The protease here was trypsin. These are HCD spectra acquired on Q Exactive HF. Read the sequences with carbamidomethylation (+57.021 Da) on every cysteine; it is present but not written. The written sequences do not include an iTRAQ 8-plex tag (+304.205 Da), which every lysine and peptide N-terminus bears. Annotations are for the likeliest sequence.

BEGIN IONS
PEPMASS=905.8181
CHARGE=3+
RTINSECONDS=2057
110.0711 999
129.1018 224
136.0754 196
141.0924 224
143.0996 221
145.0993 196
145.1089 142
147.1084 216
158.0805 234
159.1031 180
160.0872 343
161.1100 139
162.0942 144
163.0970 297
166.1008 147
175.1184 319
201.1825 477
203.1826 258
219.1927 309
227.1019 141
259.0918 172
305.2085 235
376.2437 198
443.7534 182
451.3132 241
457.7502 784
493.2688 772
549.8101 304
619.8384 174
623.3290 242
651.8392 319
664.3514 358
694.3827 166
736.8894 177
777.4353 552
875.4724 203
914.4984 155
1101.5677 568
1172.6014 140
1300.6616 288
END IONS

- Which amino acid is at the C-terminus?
  Arginine (R)

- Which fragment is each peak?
  110.0711 imm. H; 457.7502 b6^2+; 493.2688 b7^2+; 1101.5677 y11; 777.4353 b5; 664.3514 b4; 175.1184 y1; 651.8392 b10^2+; 549.8101 b8^2+; 1300.6616 y14; 623.3290 b9^2+; 305.2085 whole tag; 875.4724 y9; 736.8894 b12^2+; 914.4984 b6; 227.1019 internal PE; 1172.6014 y12

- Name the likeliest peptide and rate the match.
  SGTNIHALM(+15.99)GIGAAPEGVISAAAMR
How sure: very strong, 99%
Other possibilities: -

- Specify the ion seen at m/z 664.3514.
  The ion b4 accounts for m/z 664.3514: the first 4 residues (SGTN), charge 1+.

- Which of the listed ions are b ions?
  b4, b5, b6, b7, b8, b9, b10 and b12.

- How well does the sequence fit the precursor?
  The theoretical m/z is 905.8123, which gives an error of +6.4 ppm.

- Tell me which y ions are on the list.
  y1, y9, y11, y12 and y14.